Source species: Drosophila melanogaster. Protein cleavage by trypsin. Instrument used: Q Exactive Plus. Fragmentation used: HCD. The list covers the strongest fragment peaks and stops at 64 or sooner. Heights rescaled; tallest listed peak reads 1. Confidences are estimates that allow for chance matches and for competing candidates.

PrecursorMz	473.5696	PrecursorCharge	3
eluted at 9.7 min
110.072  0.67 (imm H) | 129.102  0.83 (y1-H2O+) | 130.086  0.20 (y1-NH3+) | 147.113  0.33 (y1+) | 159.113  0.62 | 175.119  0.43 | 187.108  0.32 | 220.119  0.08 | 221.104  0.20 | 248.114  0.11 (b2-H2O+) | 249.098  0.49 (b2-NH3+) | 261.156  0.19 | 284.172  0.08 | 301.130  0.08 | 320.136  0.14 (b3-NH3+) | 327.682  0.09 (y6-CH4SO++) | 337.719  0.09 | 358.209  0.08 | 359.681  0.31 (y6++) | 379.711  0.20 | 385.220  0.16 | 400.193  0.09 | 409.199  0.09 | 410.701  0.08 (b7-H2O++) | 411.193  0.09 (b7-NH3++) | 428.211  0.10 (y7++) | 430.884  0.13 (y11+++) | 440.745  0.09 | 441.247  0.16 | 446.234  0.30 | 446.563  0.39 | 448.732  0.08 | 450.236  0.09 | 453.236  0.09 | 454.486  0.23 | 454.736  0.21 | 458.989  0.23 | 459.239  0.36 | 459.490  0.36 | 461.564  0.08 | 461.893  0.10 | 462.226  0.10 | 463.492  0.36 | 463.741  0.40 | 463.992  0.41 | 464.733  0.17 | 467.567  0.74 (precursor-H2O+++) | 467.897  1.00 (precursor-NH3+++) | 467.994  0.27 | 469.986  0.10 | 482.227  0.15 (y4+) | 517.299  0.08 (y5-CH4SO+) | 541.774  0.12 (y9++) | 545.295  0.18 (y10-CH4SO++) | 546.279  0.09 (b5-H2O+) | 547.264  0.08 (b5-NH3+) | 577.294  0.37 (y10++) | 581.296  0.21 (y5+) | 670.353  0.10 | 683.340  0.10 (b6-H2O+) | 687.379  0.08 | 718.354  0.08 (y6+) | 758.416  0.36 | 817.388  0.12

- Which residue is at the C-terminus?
  Lysine (K).

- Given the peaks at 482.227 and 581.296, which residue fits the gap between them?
  The spacing of 99.069 matches valine (V), whose residue mass is 99.068.

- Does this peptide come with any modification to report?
  Affirmative: oxidation on M10.

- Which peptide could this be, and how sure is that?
    QHAVQHHVSM[Oxidation]TK [near certain, 99%]